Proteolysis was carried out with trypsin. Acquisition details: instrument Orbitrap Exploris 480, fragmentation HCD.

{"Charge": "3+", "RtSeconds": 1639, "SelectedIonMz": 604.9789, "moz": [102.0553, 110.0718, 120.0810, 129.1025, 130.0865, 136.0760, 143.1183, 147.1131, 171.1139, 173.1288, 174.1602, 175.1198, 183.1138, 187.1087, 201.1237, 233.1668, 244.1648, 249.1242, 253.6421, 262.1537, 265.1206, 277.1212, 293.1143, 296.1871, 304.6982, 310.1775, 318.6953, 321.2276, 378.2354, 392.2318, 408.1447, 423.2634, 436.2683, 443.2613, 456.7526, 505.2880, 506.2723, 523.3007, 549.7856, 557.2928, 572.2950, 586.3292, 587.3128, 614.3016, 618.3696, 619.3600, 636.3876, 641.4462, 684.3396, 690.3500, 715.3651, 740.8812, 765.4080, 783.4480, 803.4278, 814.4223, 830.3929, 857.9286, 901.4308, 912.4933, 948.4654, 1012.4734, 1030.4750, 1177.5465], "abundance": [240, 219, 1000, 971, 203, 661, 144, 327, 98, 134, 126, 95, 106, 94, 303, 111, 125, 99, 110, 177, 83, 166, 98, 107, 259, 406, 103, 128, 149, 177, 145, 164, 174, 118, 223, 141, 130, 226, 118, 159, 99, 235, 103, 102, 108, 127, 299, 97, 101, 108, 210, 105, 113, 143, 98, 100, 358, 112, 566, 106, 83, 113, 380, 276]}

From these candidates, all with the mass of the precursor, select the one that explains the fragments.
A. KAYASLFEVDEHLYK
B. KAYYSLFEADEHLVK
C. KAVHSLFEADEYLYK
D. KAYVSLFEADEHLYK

Candidate C. In terms of matched b and y ions, the counts are 4 for A, 1 for B, 20 for C and 3 for D.

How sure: 0.99
Annotation: imm E at 102.06, imm H at 110.07, imm F at 120.08, y(1)-H2O at 129.10, y(1)-NH3 at 130.09, imm Y at 136.08, internal-AV-CO at 143.12, y(1) at 147.11, internal-AV at 171.11, internal-SL-CO at 173.13, b(2)-NH3 at 183.11, internal-SL at 201.12, internal-FE-CO at 249.12, b(5)-NH3(2+) at 253.64, b(5)(2+) at 262.15, internal-EY-CO at 265.12, internal-FE at 277.12, internal-EY at 293.11, y(2) at 310.18, b(6)(2+) at 318.70, b(7)(2+) at 392.23, internal-DEY at 408.14, y(3) at 423.26, b(4) at 436.27, b(8)(2+) at 456.75, b(5)-H2O at 505.29, b(5)-NH3 at 506.27, b(5) at 523.30, b(10)(2+) at 549.79, y(4) at 586.33, b(11)(2+) at 614.30, b(6)-H2O at 618.37, b(6)-NH3 at 619.36, b(6) at 636.39, y(5) at 715.37, b(7) at 783.45, y(6) at 830.39, y(7) at 901.43, b(8) at 912.49, y(8)-H2O at 1012.47, y(8) at 1030.48, y(9) at 1177.55